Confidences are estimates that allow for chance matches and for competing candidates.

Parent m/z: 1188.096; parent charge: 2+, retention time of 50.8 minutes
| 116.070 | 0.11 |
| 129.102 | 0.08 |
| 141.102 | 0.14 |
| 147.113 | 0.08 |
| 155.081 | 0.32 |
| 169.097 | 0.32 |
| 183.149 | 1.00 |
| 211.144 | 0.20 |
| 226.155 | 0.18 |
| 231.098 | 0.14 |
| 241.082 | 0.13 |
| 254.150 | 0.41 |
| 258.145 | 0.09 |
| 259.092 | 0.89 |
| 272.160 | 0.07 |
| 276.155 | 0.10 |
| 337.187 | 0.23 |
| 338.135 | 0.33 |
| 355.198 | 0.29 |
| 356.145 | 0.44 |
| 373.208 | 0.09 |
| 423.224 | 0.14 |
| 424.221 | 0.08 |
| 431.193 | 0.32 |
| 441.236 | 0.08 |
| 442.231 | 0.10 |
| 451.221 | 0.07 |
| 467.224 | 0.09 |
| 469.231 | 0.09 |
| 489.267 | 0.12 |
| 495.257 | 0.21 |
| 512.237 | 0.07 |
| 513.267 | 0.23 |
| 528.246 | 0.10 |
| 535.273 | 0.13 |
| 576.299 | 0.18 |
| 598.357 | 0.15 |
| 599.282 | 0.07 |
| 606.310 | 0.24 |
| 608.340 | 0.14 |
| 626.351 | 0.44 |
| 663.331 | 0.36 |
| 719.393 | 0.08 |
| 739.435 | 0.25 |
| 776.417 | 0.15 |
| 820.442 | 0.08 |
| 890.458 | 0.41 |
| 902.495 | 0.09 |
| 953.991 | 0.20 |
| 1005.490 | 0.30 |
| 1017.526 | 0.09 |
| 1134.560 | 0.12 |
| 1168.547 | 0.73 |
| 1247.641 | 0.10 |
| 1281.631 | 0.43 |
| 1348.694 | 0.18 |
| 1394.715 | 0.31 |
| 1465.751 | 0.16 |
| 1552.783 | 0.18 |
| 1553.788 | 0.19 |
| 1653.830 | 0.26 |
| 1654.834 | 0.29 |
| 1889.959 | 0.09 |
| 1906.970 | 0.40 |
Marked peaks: y(1) +K (147.113) | y(2) +E (276.155) | y(4) +NV (489.267) | y(5) +S (576.299) | y(6) +S (663.331) | y(7) +L (776.417) | y(8) +N (890.458) | y(9) +D (1005.490) | y(10) +Y (1168.547) | y(11) +I (1281.631) | y(12) +L (1394.715) | y(13) +A (1465.751) | y(14) +S (1552.783) | y(15) +T (1653.830) | y(18) +PGV (1906.970) | y(18)++ (953.991) | b(2) +EE (259.092) | b(3) +P (356.145) | b(4) +I (469.231) | y(1)-H2O (129.102) | y(2)-H2O (258.145) | y(18)-NH3 (1889.959) | b(2)-H2O (241.082) | b(3)-H2O (338.135) | b(4)-H2O (451.221) | a(2) (231.098) | a(4) (441.236) | PG internal (155.081) | PI-CO internal (183.149) | PI internal (211.144) | PGV internal (254.150) | SAL internal (272.160) | PGVT internal (355.198) | TSAL internal (373.208) | PGVTS internal (442.231) | PGVTSA internal (513.267) | y(14) M+1 (1553.788) | y(15) M+1 (1654.834)
Top hit: EEPIPGVTSALIYDNLSSNVEK (secure)
Intensity explained: 71%; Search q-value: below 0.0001; Stretches of unproven order: P5-V7, N19-V20

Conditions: The sample was taken from Prevotella intermedia ATCC 25611 = DSM 20706. Recorded for this sample: strain: ATCC 25611; medium: brain-heart infusion and tryptic soy broth with hemin, vitamin K and cysteine; time: 24 h growth. Digestion enzyme: trypsin. Acquired on Orbitrap Fusion Lumos.